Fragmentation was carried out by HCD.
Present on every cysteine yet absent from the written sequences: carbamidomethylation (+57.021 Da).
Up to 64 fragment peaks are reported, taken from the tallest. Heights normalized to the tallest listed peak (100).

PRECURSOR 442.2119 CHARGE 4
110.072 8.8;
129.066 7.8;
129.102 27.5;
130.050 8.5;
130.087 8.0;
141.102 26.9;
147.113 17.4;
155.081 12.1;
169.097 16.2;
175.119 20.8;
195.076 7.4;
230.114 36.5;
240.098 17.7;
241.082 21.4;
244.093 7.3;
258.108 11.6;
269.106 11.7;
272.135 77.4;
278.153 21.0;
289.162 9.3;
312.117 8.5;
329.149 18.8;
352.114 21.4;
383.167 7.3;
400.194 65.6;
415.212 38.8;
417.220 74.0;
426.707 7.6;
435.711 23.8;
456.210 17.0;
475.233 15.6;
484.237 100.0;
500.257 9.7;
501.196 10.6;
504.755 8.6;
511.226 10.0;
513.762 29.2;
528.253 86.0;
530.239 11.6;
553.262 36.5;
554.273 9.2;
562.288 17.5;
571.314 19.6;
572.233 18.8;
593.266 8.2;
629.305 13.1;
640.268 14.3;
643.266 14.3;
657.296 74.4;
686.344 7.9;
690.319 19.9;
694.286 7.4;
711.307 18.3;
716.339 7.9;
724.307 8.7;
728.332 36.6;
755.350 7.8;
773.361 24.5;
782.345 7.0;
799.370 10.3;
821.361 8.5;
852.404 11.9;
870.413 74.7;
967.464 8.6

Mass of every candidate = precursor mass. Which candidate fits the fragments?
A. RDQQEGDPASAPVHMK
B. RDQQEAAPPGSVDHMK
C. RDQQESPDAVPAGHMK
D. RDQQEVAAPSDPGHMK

B, sequence RDQQEAAPPGSVDHMK. Per candidate, the matched b and y ions number 9 for A, 18 for B, 9 for C and 9 for D.

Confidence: 99%
Fragment matches:
* 147.113 = y1
* 278.153 = y2
* 415.212 = y3
* 530.239 = y4
* 629.305 = y5
* 716.339 = y6
* 773.361 = y7
* 870.413 = y8
* 435.711 = y8++
* 967.464 = y9
* 484.237 = y9++
* 272.135 = b2
* 400.194 = b3
* 528.253 = b4
* 657.296 = b5
* 329.149 = b5++
* 728.332 = b6
* 799.370 = b7
* 129.102 = y1-H2O
* 130.087 = y1-NH3
* 755.350 = y7-H2O
* 852.404 = y8-H2O
* 426.707 = y8-H2O++
* 475.233 = y9-H2O++
* 383.167 = b3-NH3
* 511.226 = b4-NH3
* 640.268 = b5-NH3
* 711.307 = b6-NH3
* 782.345 = b7-NH3
* 500.257 = a4
* 141.102 = int. AP-CO
* 155.081 = int. PG
* 169.097 = int. AP
* 230.114 = int. QE-CO
* 240.098 = int. QE-H2O
* 244.093 = int. DQ
* 258.108 = int. QE
* 269.106 = int. HM
* 456.210 = int. PGSVD
* 501.196 = int. DQQE
* 553.262 = int. PPGSVD
* 593.266 = int. PGSVDH
* 110.072 = imm H